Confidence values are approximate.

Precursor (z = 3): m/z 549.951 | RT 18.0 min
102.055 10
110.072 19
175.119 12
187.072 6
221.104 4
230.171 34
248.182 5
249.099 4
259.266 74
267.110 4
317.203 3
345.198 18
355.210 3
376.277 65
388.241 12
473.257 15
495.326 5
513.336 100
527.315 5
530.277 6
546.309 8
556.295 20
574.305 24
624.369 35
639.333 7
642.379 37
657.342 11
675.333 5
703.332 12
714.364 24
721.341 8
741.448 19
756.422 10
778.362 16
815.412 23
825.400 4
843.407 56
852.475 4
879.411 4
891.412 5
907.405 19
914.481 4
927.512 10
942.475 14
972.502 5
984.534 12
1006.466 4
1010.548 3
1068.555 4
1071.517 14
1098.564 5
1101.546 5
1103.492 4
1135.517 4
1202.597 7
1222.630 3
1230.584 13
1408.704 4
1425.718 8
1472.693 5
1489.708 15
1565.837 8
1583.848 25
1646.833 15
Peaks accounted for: y1 +K[TMT6plex] (376.277); y2 +H (513.336); y3 +E (642.379); y4 +V (741.448); y6 +GE (927.512); b1 +[TMT6plex]-D (345.198); b2 +Q (473.257); b3 +T (574.305); b4 +M[Oxidation] (721.341); b5 +G (778.362); b6 +E (907.405); b7 +V (1006.466); b8 +E (1135.517); y2-H2O (495.326); y3-H2O (624.369); y5-H2O (852.475); y7-CH4SO (1010.548); b3-H2O (556.295); b4-CH4SO (657.342); b4-H2O (703.332); b5-CH4SO (714.364); b6-CH4SO (843.407); b7-CH4SO (942.475); b8-CH4SO (1071.517); a1 (317.203); a3 (546.309); a6 (879.411); internal GE (187.072); internal EH-H2O (249.099); internal EH (267.110); imm E (102.055); imm H (110.072); tag ion (230.171)
Call: [TMT6plex]-DQTM[Oxidation]GEVEHK[TMT6plex]
Certainty: 99%
PTMs: a TMT 6/10/11-plex tag on the N-terminus, oxidation on M4 and a TMT 6/10/11-plex tag on K10; Monoisotopic mass: 1646.8340 Da; Cleavages seen: 9 of 9; Species: Bacillus subtilis; Order not shown by the fragments: none

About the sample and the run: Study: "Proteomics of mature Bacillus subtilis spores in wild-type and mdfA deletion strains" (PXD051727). The sample originates from Bacillus subtilis PY79. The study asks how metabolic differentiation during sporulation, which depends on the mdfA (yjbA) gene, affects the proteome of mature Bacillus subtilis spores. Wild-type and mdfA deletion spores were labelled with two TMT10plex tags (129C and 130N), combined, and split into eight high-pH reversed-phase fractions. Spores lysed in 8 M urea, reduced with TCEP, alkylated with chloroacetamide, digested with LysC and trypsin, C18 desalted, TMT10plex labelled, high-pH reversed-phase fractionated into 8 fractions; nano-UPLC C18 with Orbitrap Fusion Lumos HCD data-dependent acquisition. Digestion: trypsin.